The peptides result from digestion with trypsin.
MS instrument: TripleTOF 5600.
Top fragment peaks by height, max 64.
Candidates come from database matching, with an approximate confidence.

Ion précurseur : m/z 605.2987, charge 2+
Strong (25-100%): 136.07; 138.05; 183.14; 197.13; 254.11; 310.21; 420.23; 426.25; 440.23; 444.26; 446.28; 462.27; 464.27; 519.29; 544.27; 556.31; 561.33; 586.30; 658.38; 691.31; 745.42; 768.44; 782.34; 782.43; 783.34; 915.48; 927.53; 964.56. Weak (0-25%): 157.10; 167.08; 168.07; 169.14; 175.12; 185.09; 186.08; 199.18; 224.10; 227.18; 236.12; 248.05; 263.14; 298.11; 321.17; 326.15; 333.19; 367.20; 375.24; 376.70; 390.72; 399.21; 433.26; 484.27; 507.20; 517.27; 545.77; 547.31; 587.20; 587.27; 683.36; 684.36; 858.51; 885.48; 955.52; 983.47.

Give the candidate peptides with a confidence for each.
SPS(+79.97)ISPSVSLR, 0.95

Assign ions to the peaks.
157.10: a2, 167.08: b2-H2O, 175.12: y1, 185.09: b2, 254.11: b3-H3PO4, 367.20: b4-H3PO4, 375.24: y3, 464.27: y9-H3PO4²⁺, 556.31: p-H3PO4²⁺, 561.33: y5, 658.38: y6, 745.42: y7, 858.51: y8, 927.53: y9-H3PO4

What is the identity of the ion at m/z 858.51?
You are looking at y8 at m/z 858.51, which corresponds to the last 8 residues (ISPSVSLR), charge 1+.

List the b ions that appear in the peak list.
b2.

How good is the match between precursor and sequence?
Calculated m/z 605.2974 implies an error of +2.2 ppm.

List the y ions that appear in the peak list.
y1, y3, y5, y6, y7 and y8.